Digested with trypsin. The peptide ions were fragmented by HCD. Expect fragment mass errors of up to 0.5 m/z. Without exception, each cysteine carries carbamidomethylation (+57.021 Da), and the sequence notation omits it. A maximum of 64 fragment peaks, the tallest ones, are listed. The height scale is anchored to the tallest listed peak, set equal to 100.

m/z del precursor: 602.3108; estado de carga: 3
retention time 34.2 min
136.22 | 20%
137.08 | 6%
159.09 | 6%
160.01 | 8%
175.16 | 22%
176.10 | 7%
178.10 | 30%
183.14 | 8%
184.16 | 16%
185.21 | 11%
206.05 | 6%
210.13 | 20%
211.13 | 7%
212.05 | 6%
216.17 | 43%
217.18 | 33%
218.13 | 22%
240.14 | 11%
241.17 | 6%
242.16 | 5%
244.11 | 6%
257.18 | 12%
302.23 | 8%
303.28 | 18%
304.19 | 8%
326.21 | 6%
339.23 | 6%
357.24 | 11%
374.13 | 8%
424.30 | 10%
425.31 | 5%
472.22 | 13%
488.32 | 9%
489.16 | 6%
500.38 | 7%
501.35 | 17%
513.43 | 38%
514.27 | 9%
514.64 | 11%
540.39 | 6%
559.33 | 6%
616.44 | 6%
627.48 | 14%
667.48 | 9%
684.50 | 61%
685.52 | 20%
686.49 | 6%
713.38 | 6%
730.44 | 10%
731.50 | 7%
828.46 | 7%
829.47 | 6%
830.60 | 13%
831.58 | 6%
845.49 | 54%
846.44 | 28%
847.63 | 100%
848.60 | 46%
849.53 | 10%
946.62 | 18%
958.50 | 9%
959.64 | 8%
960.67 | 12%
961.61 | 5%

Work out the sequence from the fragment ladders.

Precursor neutral mass is 1803.911 Da (m/z 602.3108, charge state 3+).

Stepping through the y ions from the C-terminus, beginning from water plus a proton (19.018):
y1 175.16: +156.14 = R
y2 303.28: +128.12 = K/Q
y4 513.43: +210.15 = a gap that fits L/I + P (order open)
y5 627.48: +114.05 = N
y6 684.50: +57.02 = G
y7 847.63: +163.13 = Y
y8 960.67: +113.04 = L/I
MH+ minus the last y ion: 844.25 = an unresolved gap

From a start of one proton (1.007), the b ions read from the N-terminal end:
b? 357.24: +356.23 = an unresolved gap
b? 472.22: +114.98 = D
b? 559.33: +87.11 = S
b? 616.44: +57.11 = G
b? 730.44: +114.00 = N
b? 845.49: +115.05 = D
b? 958.50: +113.01 = L/I

These singly charged ions give only part of the sequence: <gap 356.23>DSGNDLYGN<gap 210.15>(K/Q)R. I and L are not distinguished.

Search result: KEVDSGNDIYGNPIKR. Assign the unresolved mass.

The gap of 356.23 is KEV, calculated 356.206.
The gap of 210.15 is PI, calculated 210.137.
Total: 1803.912 Da calculated, 1803.911 Da from the precursor.

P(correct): 0.99
Peak identities:
136.22 → imm. Y
175.16 → y1
240.14 → b2-H2O
257.18 → y4++
303.28 → y2
339.23 → b3-H2O
357.24 → b3
424.30 → y7++
472.22 → b4
513.43 → y4
514.27 → y4 13C
559.33 → b5
616.44 → b6
627.48 → y5
667.48 → y12++ or y6-NH3
684.50 → y6
685.52 → y6 13C
713.38 → b7-NH3
730.44 → b7
845.49 → b8
846.44 → b8 13C
847.63 → y7
848.60 → y7 13C
958.50 → b9
960.67 → y8
961.61 → y8 13C